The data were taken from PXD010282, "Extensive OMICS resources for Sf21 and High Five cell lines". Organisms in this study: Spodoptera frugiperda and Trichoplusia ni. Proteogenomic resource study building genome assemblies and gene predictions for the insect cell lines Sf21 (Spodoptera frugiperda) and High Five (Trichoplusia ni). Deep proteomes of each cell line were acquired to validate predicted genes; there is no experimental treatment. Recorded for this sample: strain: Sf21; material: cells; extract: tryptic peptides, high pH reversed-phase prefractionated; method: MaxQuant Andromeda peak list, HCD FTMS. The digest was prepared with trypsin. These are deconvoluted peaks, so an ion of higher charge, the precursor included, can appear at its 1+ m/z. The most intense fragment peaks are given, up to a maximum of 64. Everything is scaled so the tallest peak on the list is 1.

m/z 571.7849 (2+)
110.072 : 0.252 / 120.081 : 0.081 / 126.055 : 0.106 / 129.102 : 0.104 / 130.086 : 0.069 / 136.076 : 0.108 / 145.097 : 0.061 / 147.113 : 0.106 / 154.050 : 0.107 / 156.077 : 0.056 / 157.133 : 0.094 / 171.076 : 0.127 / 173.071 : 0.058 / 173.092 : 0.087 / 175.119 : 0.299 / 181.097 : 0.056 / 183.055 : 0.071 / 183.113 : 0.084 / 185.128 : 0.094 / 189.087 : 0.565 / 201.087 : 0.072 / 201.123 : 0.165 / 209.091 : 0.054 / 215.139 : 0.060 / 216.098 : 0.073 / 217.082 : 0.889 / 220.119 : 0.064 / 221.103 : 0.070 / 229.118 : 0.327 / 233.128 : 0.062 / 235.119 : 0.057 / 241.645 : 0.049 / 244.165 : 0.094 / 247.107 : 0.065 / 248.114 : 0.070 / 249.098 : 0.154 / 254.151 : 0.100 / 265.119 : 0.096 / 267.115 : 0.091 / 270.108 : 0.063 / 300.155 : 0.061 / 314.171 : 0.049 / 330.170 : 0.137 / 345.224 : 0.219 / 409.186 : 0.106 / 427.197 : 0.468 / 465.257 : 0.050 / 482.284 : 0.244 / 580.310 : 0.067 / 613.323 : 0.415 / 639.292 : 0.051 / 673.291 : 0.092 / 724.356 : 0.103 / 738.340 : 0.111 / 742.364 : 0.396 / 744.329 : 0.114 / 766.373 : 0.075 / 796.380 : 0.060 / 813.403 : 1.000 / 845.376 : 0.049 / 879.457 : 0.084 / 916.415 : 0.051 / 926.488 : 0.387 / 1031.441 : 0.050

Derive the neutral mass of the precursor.
Mass (neutral) 1141.555 Da, computed as (m/z − 1.00728) × 2.

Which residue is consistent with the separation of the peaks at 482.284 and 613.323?
Gap 131.039: methionine (M), residue mass 131.040.

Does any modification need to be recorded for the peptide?
Modifications to report: none.

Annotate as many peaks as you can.
- y1+ +R, 175.119
- y3+ +GI, 345.224
- y4+ +H, 482.284
- y5+ +M, 613.323
- y6+ +E, 742.364
- y7+ +A, 813.403
- y8+ +I, 926.488
- b2+ +SE, 217.082
- b3+ +I, 330.170
- y4-NH3+, 465.257
- y6-H2O+, 724.356
- y7-NH3+, 796.380
- a2+, 189.087
- internal IA-CO, 157.133
- internal AE-CO, 173.092
- internal IA, 185.128
- internal AE, 201.087
- internal EIA, 314.171
- imm(H), 110.072

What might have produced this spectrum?
SEIAEMHGIR
Posterior probability: 99%
Competing matches: n/a

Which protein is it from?
BolA-like protein 3 (LOC118267368, A0A2H1WCT5, Spodoptera frugiperda), residues 97 to 106 (shared; other genes: 1).

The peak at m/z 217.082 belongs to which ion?
m/z 217.082, ion b2+, the first 2 residues (SE), charge 1+.